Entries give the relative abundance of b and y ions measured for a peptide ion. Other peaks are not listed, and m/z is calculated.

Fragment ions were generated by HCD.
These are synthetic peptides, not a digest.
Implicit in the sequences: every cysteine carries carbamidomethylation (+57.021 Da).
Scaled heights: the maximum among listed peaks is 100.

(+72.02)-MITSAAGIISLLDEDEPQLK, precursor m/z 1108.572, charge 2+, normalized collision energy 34
147.113 Th, 3 "y1"
204.069 Th, 5 "b1"
260.197 Th, 12 "y2"
317.153 Th, 52 "b2"
388.255 Th, 4 "y3"
418.201 Th, 35 "b3"
485.308 Th, 100 "y4"
505.233 Th, 8 "b4"
576.270 Th, 27 "b5"
614.351 Th, 21 "y5"
647.307 Th, 39 "b6"
704.328 Th, 44 "b7"
729.378 Th, 10 "y6"
817.412 Th, 10 "b8"
858.420 Th, 13 "y7"
930.496 Th, 1 "b9"
973.447 Th, 22 "y8"
1086.531 Th, 19 "y9"
1199.615 Th, 11 "y10"
1286.647 Th, 29 "y11"
1399.731 Th, 25 "y12"
1512.816 Th, 5 "y13"
1569.837 Th, 16 "y14"
1640.874 Th, 6 "y15"
1711.911 Th, 1 "y16"
1798.943 Th, 1 "y17"

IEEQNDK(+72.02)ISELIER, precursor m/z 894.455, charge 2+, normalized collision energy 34
175.119 Th, 35 "y1"
243.134 Th, 38 "b2"
304.162 Th, 22 "y2"
372.177 Th, 9 "b3"
417.246 Th, 17 "y3"
500.235 Th, 5 "b4"
530.330 Th, 26 "y4"
614.278 Th, 3 "b5"
659.372 Th, 13 "y5"
729.305 Th, 3 "b6"
746.404 Th, 100 "y6"
859.488 Th, 57 "y7"
1059.604 Th, 46 "y8"
1174.631 Th, 38 "y9"
1288.674 Th, 61 "y10"
1416.733 Th, 17 "y11"
1545.776 Th, 14 "y12"

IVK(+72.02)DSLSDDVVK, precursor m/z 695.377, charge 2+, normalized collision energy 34
147.113 Th, 14 "y1"
213.160 Th, 28 "b2"
246.181 Th, 13 "y2"
345.250 Th, 9 "y3"
413.276 Th, 13 "b3"
460.277 Th, 15 "y4"
528.303 Th, 2 "b4"
575.304 Th, 8 "y5"
589.301 Th, 11 "y10^2"
638.835 Th, 3 "y11^2"
662.336 Th, 26 "y6"
775.420 Th, 16 "y7"
815.451 Th, 1 "b7"
862.452 Th, 47 "y8"
977.479 Th, 100 "y9"
1045.505 Th, 2 "b9"
1177.595 Th, 83 "y10"
1276.663 Th, 8 "y11"

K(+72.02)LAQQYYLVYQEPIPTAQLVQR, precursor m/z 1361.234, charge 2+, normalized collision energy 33
175.119 Th, 11 "y1"
303.178 Th, 9 "y2"
314.207 Th, 20 "b2"
385.245 Th, 25 "b3"
402.246 Th, 7 "y3"
513.303 Th, 12 "b4"
515.330 Th, 8 "y4"
641.362 Th, 9 "b5"
643.389 Th, 8 "y5"
714.426 Th, 7 "y6"
804.425 Th, 11 "b6"
912.526 Th, 80 "y8"
967.488 Th, 9 "b7"
1025.610 Th, 4 "y9"
1080.572 Th, 7 "b8"
1122.663 Th, 100 "y10"
1179.641 Th, 7 "b9"
1251.706 Th, 31 "y11"
1379.764 Th, 26 "y12"
1542.828 Th, 72 "y13"
1641.896 Th, 26 "y14"
1754.980 Th, 19 "y15"
1918.043 Th, 11 "y16"

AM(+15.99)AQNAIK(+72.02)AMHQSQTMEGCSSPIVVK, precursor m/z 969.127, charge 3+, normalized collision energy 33
147.113 Th, 35 "y1"
173.128 Th, 10 "y3^2"
219.080 Th, 100 "b2"
246.181 Th, 34 "y2"
290.117 Th, 46 "b3"
345.250 Th, 31 "y3"
418.175 Th, 11 "b4"
532.218 Th, 14 "b5"
555.386 Th, 50 "y5"
603.255 Th, 26 "b6"
642.419 Th, 22 "y6"
1152.063 Th, 13 "y20^2"

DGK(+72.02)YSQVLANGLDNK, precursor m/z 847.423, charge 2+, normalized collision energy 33
147.113 Th, 6 "y1"
173.056 Th, 2 "b2"
261.156 Th, 14 "y2"
373.172 Th, 100 "b3"
376.183 Th, 13 "y3"
489.267 Th, 3 "y4"
536.235 Th, 6 "b4"
546.288 Th, 19 "y5"
623.267 Th, 3 "b5"
660.331 Th, 22 "y6"
661.341 Th, 5 "y12^2"
731.368 Th, 31 "y7"
751.326 Th, 2 "b6"
844.452 Th, 36 "y8"
850.394 Th, 5 "b7"
943.521 Th, 19 "y9"
963.478 Th, 1 "b8"
1034.515 Th, 3 "b9"
1071.579 Th, 9 "y10"
1158.611 Th, 33 "y11"
1321.675 Th, 24 "y12"

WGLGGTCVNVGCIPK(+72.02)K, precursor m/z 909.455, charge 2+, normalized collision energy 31
147.113 Th, 25 "y1"
244.108 Th, 32 "b2"
347.229 Th, 22 "y2"
414.214 Th, 4 "b4"
444.282 Th, 100 "y3"
543.802 Th, 6 "y9^2"
557.366 Th, 7 "y4"
572.283 Th, 5 "b6"
674.342 Th, 1 "y11^2"
717.396 Th, 13 "y5"
774.418 Th, 4 "y6"
1101.515 Th, 10 "b11"
1404.697 Th, 1 "y12"
1461.719 Th, 4 "y13"